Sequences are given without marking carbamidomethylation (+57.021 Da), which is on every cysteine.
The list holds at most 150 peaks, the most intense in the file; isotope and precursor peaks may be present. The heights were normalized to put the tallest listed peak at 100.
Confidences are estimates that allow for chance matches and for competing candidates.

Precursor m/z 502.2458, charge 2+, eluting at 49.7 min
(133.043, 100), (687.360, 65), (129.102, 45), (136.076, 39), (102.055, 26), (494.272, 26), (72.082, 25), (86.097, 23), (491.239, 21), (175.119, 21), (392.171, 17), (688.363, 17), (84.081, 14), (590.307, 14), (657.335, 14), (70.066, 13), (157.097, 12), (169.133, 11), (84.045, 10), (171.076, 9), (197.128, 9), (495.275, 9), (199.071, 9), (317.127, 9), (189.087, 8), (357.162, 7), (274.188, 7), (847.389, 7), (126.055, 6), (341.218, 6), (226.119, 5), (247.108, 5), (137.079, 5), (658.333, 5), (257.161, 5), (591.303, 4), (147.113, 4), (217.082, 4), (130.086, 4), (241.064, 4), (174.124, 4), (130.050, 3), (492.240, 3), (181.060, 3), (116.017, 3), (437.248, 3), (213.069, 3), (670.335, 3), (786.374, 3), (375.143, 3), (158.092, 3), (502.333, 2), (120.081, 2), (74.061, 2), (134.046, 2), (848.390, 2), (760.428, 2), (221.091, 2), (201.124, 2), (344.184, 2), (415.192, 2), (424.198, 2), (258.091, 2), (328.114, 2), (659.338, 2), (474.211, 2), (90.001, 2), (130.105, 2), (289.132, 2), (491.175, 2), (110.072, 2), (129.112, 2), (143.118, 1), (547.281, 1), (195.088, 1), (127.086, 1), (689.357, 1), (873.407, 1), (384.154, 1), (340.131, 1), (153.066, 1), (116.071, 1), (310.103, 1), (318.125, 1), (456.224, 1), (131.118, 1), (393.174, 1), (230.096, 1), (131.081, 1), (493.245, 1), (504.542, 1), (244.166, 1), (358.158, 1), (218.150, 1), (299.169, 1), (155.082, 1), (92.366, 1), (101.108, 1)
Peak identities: 133.04 imm C(cam), 687.36 y6, 129.10 a2, 72.08 imm V, 491.24 y4, 175.12 y1, 392.17 y3, 688.36 y6 M+1, 590.31 y5, 70.07 imm P, 157.10 b2, 317.13 b3, 357.16 internal VCP, 847.39 y7, 492.24 y4 M+1, 670.34 y6-NH3, 375.14 y3-NH3, 158.09 y1-NH3, 134.05 imm C(cam) M+1, 848.39 y7 M+1, 344.18 y6^2+, 424.20 y7^2+, 474.21 y4-NH3, 289.13 a3, 129.11 imm R, 318.13 y2-NH3, 456.22 internal VCPV, 393.17 y3 M+1, 493.25 y4 M+2
Leading candidate: GVCPVVGCR
ID confidence: 99%
Other contenders: nothing close
Error: +3.1 ppm
Intensity explained: 54%
Likely co-fragmented peptide: ESEYGYVR (2+, m/z 501.73): 217.08 b2, 274.19 y2, 437.25 y3, 494.27 y4, 657.34 y5, 786.37 y6, 873.41 y7

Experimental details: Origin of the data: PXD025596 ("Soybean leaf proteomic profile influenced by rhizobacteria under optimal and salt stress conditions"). In terms of species, the sample is from Glycine max. Conditions of this sample: material: leaf; setting: growth chamber, vermiculite; time: 28 days after planting. Digestion was done with trypsin. What were the spectra measured on? Q Exactive HF.